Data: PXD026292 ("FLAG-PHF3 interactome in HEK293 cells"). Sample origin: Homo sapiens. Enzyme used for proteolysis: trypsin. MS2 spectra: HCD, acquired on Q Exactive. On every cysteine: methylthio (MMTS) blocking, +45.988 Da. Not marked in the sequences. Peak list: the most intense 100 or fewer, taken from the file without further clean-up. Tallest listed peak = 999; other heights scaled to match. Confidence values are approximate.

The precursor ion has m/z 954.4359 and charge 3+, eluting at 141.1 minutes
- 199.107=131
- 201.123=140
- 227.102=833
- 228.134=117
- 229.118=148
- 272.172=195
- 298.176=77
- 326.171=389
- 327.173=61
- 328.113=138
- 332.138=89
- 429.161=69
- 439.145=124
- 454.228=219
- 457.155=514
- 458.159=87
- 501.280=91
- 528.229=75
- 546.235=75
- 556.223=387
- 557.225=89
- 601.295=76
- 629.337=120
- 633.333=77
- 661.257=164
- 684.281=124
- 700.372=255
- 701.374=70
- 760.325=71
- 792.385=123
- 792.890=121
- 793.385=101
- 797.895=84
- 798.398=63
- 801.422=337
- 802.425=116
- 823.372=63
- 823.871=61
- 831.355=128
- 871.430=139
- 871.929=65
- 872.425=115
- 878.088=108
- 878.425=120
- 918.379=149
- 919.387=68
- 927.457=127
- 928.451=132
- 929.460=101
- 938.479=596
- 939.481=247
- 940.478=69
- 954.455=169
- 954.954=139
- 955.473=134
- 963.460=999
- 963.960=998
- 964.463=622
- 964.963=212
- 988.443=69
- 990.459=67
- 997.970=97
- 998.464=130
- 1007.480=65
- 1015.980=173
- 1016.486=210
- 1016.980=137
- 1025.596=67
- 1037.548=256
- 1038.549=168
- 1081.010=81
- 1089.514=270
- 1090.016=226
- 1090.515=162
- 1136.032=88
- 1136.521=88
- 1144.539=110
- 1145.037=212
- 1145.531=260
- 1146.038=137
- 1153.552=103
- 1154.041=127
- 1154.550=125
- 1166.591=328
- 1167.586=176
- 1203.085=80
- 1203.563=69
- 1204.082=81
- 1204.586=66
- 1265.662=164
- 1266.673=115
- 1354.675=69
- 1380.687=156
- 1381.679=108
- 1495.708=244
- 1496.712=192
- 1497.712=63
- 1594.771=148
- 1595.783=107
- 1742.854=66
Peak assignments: 272.17 -> y2 +PR, 501.28 -> y4 +TQ, 629.34 -> y5 +Q, 700.37 -> y6 +A, 801.42 -> y7 +T, 938.48 -> y8 +H, 1037.55 -> y9 +V, 1166.59 -> y10 +E, 1265.66 -> y11 +V, 633.33 -> y11++, 1380.69 -> y12 +D, 1495.71 -> y13 +D, 1594.77 -> y14 +V, 797.90 -> y14++, 871.43 -> y15++ +F, 1015.98 -> y17++ +SW[+15.9949], 1089.51 -> y18++ +F, 1153.55 -> y19++ +Q, 1203.09 -> y20++ +V, 328.11 -> b3 +DDP, 457.16 -> b4 +E, 556.22 -> b5 +V, 684.28 -> b6 +Q, 831.36 -> b7 +F, 918.38 -> b8 +S, 963.46 -> y16-H2O++, 1081.01 -> y18-NH3++, 1144.54 -> y19-H2O++, 1145.04 -> y19-NH3++, 439.15 -> b4-H2O, 429.16 -> a4, 528.23 -> a5, 199.11 -> internal PE-CO, 201.12 -> internal EV-CO, 227.10 -> internal PE, 228.13 -> internal VQ, 229.12 -> internal EV, 326.17 -> internal PEV, 454.23 -> internal PEVQ, 601.30 -> internal PEVQF, 327.17 -> internal PEV 13C, 458.16 -> b4 13C, 557.23 -> b5 13C, 701.37 -> y6 13C, 798.40 -> y14++ 13C, 802.43 -> y7 13C, 871.93 -> y15++ 13C, 872.43 -> y15++ 13C2, 919.39 -> b8 13C, 939.48 -> y8 13C, 940.48 -> y8 13C2, 963.96 -> y16-H2O++ 13C, 964.46 -> y16-H2O++ 13C2, 964.96 -> y16-H2O++ 13C3, 1016.49 -> y17++ 13C, 1016.98 -> y17++ 13C2, 1038.55 -> y9 13C, 1090.02 -> y18++ 13C, 1090.52 -> y18++ 13C2, 1145.53 -> y19-NH3++ 13C, 1146.04 -> y19-NH3++ 13C2, 1167.59 -> y10 13C, 1266.67 -> y11 13C, 1381.68 -> y12 13C, 1496.71 -> y13 13C, 1497.71 -> y13 13C2, 1595.78 -> y14 13C
Best candidate: DDPEVQFSW[+15.9949]FVDDVEVHTAQTQPR, 90%
Elemental formula: C126H181N33O44
Precursor error: -2.8 ppm
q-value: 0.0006
Residues the ladder does not order: D1-P3, T21-Q22, P23-R24